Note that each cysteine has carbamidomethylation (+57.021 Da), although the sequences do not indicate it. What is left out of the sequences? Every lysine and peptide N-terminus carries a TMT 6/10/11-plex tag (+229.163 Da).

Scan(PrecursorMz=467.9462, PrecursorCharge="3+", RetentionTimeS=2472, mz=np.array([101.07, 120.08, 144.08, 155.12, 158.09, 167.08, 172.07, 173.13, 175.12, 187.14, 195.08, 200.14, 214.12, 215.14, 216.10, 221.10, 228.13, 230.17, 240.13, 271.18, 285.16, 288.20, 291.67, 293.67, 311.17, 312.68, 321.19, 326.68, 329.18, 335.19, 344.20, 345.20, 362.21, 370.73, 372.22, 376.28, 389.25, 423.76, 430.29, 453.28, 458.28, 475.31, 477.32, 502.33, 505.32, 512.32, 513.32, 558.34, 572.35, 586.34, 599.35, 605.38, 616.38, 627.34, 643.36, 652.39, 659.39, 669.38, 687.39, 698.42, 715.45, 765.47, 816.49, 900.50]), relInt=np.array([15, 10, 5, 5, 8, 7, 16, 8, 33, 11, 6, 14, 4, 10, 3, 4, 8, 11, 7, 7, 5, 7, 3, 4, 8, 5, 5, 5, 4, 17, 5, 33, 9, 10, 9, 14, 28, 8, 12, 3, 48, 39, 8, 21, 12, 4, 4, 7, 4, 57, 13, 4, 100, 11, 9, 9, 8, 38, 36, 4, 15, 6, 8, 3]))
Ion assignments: [(175.12, "y1+"), (288.20, "y2+"), (389.25, "y3+"), (502.33, "y4+"), (616.38, "y5+"), (715.45, "y6+"), (816.49, "y7+"), (345.20, "b1+"), (458.28, "b2+"), (586.34, "b3+"), (687.39, "b4+"), (900.50, "b6+"), (158.09, "y1-NH3+"), (271.18, "y2-NH3+"), (372.22, "y3-NH3+"), (599.35, "y5-NH3+"), (698.42, "y6-NH3+"), (669.38, "b4-H2O+"), (430.29, "a2+"), (558.34, "a3+"), (659.39, "a4+"), (187.14, "internal-IT-CO"), (200.14, "internal-NI-CO"), (214.12, "internal-VN"), (215.14, "internal-IT"), (228.13, "internal-NI"), (311.17, "internal-QTV-H2O"), (329.18, "internal-QTV"), (101.07, "Imm-Q"), (230.17, "tag ion")]
Candidate: DLQTVNITLR 99%
PTMs: only the fixed ones
Formula: C58[13C]4H109N16[15N]O19
Calculated mass: 1400.8190 Da
Mass error: -1.6 ppm
Intensity explained: 68%
Bonds covered: 9 of 9
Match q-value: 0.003
Measured neutral mass: 1400.817 Da

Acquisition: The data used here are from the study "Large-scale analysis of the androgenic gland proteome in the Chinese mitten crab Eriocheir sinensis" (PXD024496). Derived from Eriocheir sinensis. Conditions of this sample: material: androgenic gland. The digestion used trypsin. Spectra from Q Exactive HF, fragmentation method HCD.